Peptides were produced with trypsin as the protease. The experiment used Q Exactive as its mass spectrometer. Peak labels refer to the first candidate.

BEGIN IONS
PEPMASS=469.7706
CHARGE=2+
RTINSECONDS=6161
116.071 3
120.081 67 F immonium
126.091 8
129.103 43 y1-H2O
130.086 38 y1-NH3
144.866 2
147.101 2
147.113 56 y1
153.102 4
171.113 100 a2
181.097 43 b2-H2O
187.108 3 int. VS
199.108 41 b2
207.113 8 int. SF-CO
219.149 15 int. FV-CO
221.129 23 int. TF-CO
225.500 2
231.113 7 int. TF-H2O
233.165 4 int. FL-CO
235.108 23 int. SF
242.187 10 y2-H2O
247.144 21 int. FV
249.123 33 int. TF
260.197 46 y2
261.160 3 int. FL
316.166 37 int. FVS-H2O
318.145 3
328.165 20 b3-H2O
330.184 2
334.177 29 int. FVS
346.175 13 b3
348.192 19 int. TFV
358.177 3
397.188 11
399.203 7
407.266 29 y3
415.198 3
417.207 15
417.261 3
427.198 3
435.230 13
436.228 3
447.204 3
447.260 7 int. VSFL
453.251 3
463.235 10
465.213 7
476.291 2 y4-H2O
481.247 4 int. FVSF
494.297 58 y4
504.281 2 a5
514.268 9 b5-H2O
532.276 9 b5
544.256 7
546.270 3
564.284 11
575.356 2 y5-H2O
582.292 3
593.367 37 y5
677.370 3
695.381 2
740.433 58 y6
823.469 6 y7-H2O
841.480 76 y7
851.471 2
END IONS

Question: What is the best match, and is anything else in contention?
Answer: PTFVSFLK
Probability: 99%

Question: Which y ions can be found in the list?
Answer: y1, y2, y3, y4, y5, y6 and y7.

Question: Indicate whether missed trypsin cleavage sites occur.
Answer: Missed cleavages: none.